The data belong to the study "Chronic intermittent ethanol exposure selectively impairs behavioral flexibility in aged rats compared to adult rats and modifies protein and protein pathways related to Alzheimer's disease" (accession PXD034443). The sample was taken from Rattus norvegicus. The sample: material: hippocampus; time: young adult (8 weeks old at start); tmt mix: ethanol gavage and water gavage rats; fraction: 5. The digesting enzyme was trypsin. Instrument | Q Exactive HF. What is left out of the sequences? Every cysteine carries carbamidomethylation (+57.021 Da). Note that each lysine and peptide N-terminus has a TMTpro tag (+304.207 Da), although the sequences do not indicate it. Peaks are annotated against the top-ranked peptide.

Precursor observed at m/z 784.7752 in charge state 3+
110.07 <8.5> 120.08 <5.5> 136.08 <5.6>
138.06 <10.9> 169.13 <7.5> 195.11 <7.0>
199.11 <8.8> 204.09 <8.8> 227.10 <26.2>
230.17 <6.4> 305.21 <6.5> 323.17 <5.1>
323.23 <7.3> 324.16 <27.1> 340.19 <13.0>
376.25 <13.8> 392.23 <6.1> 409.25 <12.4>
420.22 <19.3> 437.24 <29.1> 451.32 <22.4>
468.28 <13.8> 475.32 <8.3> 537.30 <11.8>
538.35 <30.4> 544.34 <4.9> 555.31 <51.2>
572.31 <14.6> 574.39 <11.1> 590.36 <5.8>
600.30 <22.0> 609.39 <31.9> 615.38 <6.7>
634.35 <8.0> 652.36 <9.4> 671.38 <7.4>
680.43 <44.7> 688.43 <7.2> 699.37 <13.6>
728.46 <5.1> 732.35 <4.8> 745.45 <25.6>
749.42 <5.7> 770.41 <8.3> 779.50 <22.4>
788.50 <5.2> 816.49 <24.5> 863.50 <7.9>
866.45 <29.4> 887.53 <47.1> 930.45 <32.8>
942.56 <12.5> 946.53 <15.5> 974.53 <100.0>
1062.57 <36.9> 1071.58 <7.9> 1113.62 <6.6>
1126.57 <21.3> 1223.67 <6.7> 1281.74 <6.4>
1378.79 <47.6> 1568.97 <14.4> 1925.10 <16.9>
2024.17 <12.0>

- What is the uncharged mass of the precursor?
  First m/z − 1.00728, then × 3: 2351.304 Da.

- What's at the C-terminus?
  Lysine, symbol K.

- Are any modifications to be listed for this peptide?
  No, none to report.

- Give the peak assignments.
  136.08 = Imm-Y, 305.21 = cleaved tag, 323.17 = int. PPQ, 324.16 = int. PPE, 340.19 = int. PEL, 420.22 = int. PPPQ, 437.24 = int. PPEL, 451.32 = y1, 468.28 = b1, 537.30 = b2-H2O, 538.35 = y2, 555.31 = b2, 600.30 = int. PPELY, 609.39 = y3, 634.35 = b3-H2O, 652.36 = b3, 680.43 = y4, 699.37 = int. PPELYV, 749.42 = b4, 779.50 = y5, 942.56 = y6, 946.53 = a6, 974.53 = b6, 1071.58 = b7, 1281.74 = y9, 1378.79 = y10

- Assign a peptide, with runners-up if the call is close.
  YSPPPQPPELYVAASK (prob. 0.99)